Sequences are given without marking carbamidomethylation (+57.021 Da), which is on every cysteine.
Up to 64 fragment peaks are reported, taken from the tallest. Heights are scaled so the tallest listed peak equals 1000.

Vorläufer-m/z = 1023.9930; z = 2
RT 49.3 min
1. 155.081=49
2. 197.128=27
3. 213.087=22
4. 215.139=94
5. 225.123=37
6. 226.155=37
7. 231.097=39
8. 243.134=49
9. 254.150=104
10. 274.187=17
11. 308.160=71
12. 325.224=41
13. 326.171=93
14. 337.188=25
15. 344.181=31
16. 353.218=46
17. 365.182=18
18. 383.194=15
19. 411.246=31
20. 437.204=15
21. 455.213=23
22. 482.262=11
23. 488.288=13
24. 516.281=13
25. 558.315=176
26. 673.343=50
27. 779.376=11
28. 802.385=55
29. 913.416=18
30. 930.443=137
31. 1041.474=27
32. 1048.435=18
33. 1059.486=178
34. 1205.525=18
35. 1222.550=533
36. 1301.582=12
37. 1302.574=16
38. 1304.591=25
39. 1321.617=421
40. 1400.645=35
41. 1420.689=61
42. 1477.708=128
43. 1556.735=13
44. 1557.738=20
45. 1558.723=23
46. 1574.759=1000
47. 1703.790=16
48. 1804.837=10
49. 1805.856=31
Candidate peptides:
- EITEPGVVYEQEDFHVR (almost certain)
Modifications: none; Monoisotopic mass: 2045.9694 Da; Explained intensity: 90%; Bond coverage: 14 of 16; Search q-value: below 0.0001; Order not fixed by the main ion series: E1-I2, V16-R17
Explained peaks:
1. 155.081=49 <int(PG)>
2. 197.128=27 <unassigned>
3. 213.087=22 <int(TE-H2O)>
4. 215.139=94 <a2+>
5. 225.123=37 <b2-H2O+>
6. 226.155=37 <unassigned>
7. 231.097=39 <int(TE)>
8. 243.134=49 <b2+>
9. 254.150=104 <int(PGV)>
10. 274.187=17 <y2+>
11. 308.160=71 <unassigned>
12. 325.224=41 <unassigned>
13. 326.171=93 <b3-H2O+>
14. 337.188=25 <unassigned>
15. 344.181=31 <b3+>
16. 353.218=46 <int(PGVV)>
17. 365.182=18 <unassigned>
18. 383.194=15 <int(EPGV)>
19. 411.246=31 <y3+>
20. 437.204=15 <unassigned>
21. 455.213=23 <b4-H2O+>
22. 482.262=11 <unassigned>
23. 488.288=13 <unassigned>
24. 516.281=13 <int(PGVVY)>
25. 558.315=176 <y4+>
26. 673.343=50 <y5+>
27. 779.376=11 <y13-NH3++>
28. 802.385=55 <y6+>
29. 913.416=18 <y7-NH3+>
30. 930.443=137 <y7+>
31. 1041.474=27 <y8-H2O+>
32. 1048.435=18 <unassigned>
33. 1059.486=178 <y8+>
34. 1205.525=18 <y9-NH3+>
35. 1222.550=533 <y9+>
36. 1301.582=12 <unassigned>
37. 1302.574=16 <unassigned>
38. 1304.591=25 <y10-NH3+>
39. 1321.617=421 <y10+>
40. 1400.645=35 <unassigned>
41. 1420.689=61 <y11+>
42. 1477.708=128 <y12+>
43. 1556.735=13 <unassigned>
44. 1557.738=20 <y13-NH3+>
45. 1558.723=23 <unassigned>
46. 1574.759=1000 <y13+>
47. 1703.790=16 <y14+>
48. 1804.837=10 <y15+>
49. 1805.856=31 <unassigned>

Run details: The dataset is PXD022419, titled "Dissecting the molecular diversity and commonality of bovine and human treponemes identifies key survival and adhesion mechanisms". enzyme=trypsin. The mass spectrometer used for acquisition was Q Exactive.